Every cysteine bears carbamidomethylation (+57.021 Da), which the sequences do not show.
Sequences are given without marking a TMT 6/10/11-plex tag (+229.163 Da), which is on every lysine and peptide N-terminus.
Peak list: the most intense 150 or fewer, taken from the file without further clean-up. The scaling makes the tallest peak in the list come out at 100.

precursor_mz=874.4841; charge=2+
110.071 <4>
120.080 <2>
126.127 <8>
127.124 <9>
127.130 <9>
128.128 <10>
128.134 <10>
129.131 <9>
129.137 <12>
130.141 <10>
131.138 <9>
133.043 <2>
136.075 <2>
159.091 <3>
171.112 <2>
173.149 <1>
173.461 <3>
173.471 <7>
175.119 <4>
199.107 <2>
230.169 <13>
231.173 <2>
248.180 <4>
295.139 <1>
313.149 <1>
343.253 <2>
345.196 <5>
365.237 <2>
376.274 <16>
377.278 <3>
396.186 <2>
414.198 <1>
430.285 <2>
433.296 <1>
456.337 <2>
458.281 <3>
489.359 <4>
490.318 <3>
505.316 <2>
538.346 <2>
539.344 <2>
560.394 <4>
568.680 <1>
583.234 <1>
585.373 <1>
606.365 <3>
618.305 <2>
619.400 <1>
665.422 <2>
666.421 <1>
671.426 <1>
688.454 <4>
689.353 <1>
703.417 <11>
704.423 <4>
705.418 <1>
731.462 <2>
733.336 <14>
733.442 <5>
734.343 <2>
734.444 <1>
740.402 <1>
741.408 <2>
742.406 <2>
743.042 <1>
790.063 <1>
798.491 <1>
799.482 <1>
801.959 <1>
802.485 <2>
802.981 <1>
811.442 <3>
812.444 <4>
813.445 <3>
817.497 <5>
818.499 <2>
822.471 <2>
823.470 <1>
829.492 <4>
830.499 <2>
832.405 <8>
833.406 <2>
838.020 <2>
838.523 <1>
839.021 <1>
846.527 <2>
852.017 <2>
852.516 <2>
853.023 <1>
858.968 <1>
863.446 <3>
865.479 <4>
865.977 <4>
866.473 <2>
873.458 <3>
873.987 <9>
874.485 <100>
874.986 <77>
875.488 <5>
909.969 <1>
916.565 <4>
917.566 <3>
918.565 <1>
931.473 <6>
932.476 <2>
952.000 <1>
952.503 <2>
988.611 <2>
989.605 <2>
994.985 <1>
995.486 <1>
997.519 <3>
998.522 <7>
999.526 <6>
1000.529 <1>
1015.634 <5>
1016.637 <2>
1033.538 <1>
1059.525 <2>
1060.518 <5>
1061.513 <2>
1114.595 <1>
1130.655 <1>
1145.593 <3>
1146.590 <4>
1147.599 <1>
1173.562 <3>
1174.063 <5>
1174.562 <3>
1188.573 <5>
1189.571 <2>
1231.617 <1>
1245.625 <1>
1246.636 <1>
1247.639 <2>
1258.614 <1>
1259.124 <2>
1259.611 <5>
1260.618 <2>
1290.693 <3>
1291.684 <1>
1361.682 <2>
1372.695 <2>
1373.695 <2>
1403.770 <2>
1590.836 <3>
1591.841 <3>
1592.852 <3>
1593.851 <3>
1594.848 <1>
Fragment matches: y1 +K = 376.274, y2 +I = 489.359, y3 +A = 560.394, y4 +Q = 688.454, y5 +E = 817.497, y6 +V = 916.565, y7 +V = 1015.634, y8 +D = 1130.655, y9 +C = 1290.693, y10 +L = 1403.770, b1 +D = 345.196, b2 +L = 458.281, b3 +C = 618.305, b4 +D = 733.336, b5 +V = 832.405, b6 +V = 931.473, b7 +E = 1060.518, b8 +Q = 1188.573, b9 +A = 1259.611, b10 +I = 1372.695, y4-NH3 = 671.426, y5-H2O = 799.482, a2 = 430.285, a9 = 1231.617, parent-H2O^2 = 865.479, parent-NH3^2 = 865.977, parent^2 = 874.485, C(cam) immonium = 133.043, tag ion = 230.169, reporter = 126.127, reporter = 127.124, reporter = 127.130, reporter = 128.128, reporter = 128.134, reporter = 129.131, reporter = 129.137, reporter = 130.141, reporter = 131.138, tag ion M+1 = 231.173, y1 M+1 = 377.278, b4 M+1 = 734.343, y5 M+1 = 818.499, b5 M+1 = 833.406, parent-NH3^2 M+1 = 866.473, parent^2 M+1 = 874.986, parent^2 M+2 = 875.488, y6 M+1 = 917.566, y6 M+2 = 918.565, b6 M+1 = 932.476, y7 M+1 = 1016.637, b7 M+1 = 1061.513, b8 M+1 = 1189.571, b9 M+1 = 1260.618, b10 M+1 = 1373.695
Sequence: DLCDVVEQAIK (confidence 99%)
Formula: C70[13C]8H132N16[15N]2O24S
Calculated mass: 1746.9592 Da
Bond coverage: 10 of 10
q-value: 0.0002
Precursor neutral mass: 1746.954 Da
Residues whose order the peaks leave open: none

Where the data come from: This sample is of Thermochaetoides thermophila origin. Experimental condition: strain: CGMCC 3.17990; material: mycelium; medium: CCM medium; time: 3 days growth; temperature: 30, 50 and 55 °C mixed in one TMT set; fraction: 14. Digestion of the proteins employed trypsin. MS instrument: Q Exactive Plus | fragmentation: HCD.